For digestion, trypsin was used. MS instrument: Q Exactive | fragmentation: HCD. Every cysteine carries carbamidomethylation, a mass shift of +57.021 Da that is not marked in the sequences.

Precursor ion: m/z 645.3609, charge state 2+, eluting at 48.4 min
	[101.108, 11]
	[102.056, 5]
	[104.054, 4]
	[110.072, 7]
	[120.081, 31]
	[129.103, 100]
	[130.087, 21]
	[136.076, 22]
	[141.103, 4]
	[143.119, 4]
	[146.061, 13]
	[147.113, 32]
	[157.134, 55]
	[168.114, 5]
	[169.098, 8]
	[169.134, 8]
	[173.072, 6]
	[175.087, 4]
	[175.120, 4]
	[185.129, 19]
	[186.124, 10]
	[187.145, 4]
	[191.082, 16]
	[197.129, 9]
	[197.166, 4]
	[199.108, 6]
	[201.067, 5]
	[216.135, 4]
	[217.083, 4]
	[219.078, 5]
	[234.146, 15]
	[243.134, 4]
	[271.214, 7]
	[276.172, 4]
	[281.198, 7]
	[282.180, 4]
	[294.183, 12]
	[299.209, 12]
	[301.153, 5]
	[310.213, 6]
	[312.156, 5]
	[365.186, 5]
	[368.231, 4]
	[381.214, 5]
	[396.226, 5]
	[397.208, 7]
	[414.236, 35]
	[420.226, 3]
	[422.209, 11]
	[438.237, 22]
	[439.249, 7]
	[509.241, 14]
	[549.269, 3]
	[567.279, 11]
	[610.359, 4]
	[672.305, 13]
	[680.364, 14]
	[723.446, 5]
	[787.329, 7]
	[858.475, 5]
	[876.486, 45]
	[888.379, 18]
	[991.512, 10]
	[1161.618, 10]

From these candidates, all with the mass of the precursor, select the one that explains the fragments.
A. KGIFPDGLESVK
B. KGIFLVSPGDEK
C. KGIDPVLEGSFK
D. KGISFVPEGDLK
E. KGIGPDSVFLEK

Choice C, KGIDPVLEGSFK. Ion types: b and y; matched: 5 for A, 5 for B, 14 for C, 6 for D and 5 for E.

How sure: 0.99
Ions assigned: 101.108 [a1] | 102.056 [imm(E)] | 120.081 [imm(F)] | 129.103 [y1-H2O] | 130.087 [y1-NH3] | 147.113 [y1] | 168.114 [b2-H2O] | 169.098 [b2-NH3] | 169.134 [PV-CO internal] | 186.124 [b2] | 197.129 [PV internal] | 243.134 [LE internal] | 271.214 [a3] | 276.172 [y2-H2O] | 281.198 [b3-H2O] | 282.180 [b3-NH3] | 294.183 [y2] | 299.209 [b3] | 310.213 [PVL internal] | 312.156 [DPV internal] | 381.214 [y3] | 396.226 [b4-H2O] | 397.208 [b4-NH3] | 414.236 [b4] | 420.226 [y4-H2O] | 438.237 [y4] | 549.269 [y5-H2O] | 567.279 [y5] | 610.359 [b6] | 680.364 [y6] | 723.446 [b7] | 858.475 [y8-H2O] | 876.486 [y8] | 991.512 [y9] | 1161.618 [y11]